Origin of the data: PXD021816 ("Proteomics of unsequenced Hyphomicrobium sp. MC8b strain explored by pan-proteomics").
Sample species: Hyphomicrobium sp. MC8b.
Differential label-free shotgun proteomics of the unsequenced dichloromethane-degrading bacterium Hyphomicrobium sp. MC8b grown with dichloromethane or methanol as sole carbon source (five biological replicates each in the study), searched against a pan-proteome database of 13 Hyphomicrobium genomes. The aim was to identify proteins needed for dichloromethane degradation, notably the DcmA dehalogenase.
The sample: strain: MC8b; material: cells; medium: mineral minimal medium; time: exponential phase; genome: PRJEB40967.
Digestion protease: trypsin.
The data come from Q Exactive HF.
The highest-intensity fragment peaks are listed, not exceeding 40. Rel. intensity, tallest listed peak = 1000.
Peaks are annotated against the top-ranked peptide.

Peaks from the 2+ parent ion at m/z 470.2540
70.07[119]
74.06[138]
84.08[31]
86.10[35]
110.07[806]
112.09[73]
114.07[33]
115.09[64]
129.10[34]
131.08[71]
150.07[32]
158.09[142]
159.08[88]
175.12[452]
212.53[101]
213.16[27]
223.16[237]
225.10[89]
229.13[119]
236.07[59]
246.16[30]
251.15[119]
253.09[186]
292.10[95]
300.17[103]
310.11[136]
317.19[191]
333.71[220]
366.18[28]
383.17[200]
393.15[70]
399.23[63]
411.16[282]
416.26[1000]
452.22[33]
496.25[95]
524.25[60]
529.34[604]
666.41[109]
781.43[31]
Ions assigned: y1 +R (175.12), y2 +A (246.16), y3 +A (317.19), y4 +V (416.26), y5 +I (529.34), y6 +H (666.41), y6²⁺ (333.71), y7 +D (781.43), b2 +TG (159.08), b4 +DH (411.16), b5 +I (524.25), y1-NH3 (158.09), y2-NH3 (229.13), y3-NH3 (300.17), y4-NH3 (399.23), b4-H2O (393.15), a1 (74.06), a2 (131.08), a4 (383.17), a5 (496.25), int IV (213.16), int HI-CO (223.16), int DH-CO (225.10), int HI (251.15), int DH (253.09), int GDH (310.11), int DHI (366.18), imm(L/I) (86.10), imm(H) (110.07), imm(R-NH3) (112.09)
Proposed sequence: TGDHIVAAR
Conf.: secure
Formula: C39H66N14O13
Monoisotopic mass: 938.4934 Da
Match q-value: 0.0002